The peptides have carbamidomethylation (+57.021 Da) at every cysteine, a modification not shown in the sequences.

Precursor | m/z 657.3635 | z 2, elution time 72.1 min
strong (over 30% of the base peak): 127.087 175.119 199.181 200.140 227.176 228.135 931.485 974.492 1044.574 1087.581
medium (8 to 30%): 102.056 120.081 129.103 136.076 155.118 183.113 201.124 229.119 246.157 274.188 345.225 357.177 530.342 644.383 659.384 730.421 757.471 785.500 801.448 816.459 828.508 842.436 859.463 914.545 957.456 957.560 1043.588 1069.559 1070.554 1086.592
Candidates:
1. NLEEALQK[Carbamyl]AVR [high]
PTMs: carbamylation on K8; Theoretical neutral mass: 1312.7099 Da; Intensity explained: 30%; From protein: Carbamoyl phosphate synthase large chain (carB, A0A2L1CCX7); Species: Methanococcus maripaludis; Precursor neutral mass: 1312.712 Da; Stretches of unproven order: N1-L2, Q7-K8
Peaks accounted for: immonium E 102.056, y1 175.119, a2 200.140, b2 228.135, y2 274.188, y3 345.225, b3 357.177, y5 644.383, y6 757.471, y7 828.508, y9-NH3 1069.559, y9 1086.592

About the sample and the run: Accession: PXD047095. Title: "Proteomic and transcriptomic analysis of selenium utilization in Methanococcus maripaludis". The sample was taken from Methanococcus maripaludis. Sample conditions: strain: JJ (DSM 2067); genome: CP026606; material: cells; medium: McSe medium. Peptides were generated by digestion with trypsin. Instrument: Q Exactive (fragmentation by HCD).